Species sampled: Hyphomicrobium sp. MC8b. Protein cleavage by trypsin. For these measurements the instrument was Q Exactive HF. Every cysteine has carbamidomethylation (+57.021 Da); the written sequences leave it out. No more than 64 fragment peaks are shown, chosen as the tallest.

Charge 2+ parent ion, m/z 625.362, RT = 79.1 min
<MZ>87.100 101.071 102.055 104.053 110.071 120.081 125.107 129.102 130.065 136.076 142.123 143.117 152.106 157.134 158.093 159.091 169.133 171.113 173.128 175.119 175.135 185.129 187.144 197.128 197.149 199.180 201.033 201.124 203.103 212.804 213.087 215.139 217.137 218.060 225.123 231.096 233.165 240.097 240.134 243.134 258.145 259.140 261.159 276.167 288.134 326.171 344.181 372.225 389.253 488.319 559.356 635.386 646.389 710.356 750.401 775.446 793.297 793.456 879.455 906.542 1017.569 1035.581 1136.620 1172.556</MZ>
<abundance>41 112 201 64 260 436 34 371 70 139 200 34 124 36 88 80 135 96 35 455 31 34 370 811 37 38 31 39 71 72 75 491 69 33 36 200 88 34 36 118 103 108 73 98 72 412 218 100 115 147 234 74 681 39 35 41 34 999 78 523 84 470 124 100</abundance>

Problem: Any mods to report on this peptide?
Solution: No.

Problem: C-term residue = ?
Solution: Arginine [R].

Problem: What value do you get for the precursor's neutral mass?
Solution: Neutral mass = 2 × (m/z − 1.00728) = 1248.709 Da.

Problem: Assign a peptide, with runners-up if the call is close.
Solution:
#1 LTELFSAVLTR | 99%

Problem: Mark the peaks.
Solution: 175.119 is y1; 276.167 is y2; 389.253 is y3; 488.319 is y4; 559.356 is y5; 646.389 is y6; 793.456 is y7; 906.542 is y8; 1035.581 is y9; 1136.620 is y10; 215.139 is b2; 344.181 is b3; 158.093 is y1-NH3; 259.140 is y2-NH3; 372.225 is y3-NH3; 775.446 is y7-H2O; 1017.569 is y9-H2O; 197.128 is b2-H2O; 326.171 is b3-H2O; 187.144 is a2; 143.117 is int. AV-CO; 171.113 is int. AV; 203.103 is int. TE-CO; 213.087 is int. TE-H2O; 225.123 is int. EL-H2O; 231.096 is int. TE; 233.165 is int. LF-CO; 240.134 is int. SAV-H2O; 243.134 is int. EL; 258.145 is int. SAV; 261.159 is int. LF; 102.055 is Imm-E; 120.081 is Imm-F

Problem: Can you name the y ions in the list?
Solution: y1, y2, y3, y4, y5, y6, y7, y8, y9 and y10.

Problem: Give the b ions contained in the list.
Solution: b2 and b3.